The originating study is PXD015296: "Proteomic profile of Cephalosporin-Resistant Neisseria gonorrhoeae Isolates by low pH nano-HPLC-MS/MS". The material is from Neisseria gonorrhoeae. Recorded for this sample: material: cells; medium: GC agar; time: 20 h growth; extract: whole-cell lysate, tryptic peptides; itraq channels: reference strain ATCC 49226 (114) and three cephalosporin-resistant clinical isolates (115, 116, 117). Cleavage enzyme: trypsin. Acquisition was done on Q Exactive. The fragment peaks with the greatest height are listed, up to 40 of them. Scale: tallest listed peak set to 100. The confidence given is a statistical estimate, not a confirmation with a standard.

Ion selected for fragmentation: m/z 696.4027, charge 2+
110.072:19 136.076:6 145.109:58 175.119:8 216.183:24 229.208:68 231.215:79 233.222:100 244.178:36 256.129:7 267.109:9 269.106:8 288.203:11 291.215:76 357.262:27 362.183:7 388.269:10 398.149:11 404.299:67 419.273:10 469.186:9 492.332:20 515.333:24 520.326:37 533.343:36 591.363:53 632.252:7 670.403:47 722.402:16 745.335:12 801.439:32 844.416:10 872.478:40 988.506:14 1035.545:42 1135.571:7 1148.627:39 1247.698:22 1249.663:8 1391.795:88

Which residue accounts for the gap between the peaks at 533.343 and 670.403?
Subtraction gives 137.060, which matches the residue mass of histidine (H) (137.059).

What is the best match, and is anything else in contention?
* (itraq4)-VLYAMHELK(itraq4) - confident, 99%

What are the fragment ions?
ion	m/z
precursor+	1391.80
y_1+	291.22
y_2+	404.30
whole tag	145.11
b_4+	591.36
y_4+	670.40
y_7+	1035.55
y_6+	872.48
y_8+	1148.63
b_3+	520.33
b_1+	244.18
y_3+	533.34
y_5+	801.44
b_2+	357.26
a_1+	216.18
y_3-H2O+	515.33
a_3+	492.33
Imm-H	110.07
b_5+	722.40
b_7+	988.51
internal-MHE	398.15
internal-AMHE	469.19
internal-HE	267.11
internal-MH	269.11
Imm-Y	136.08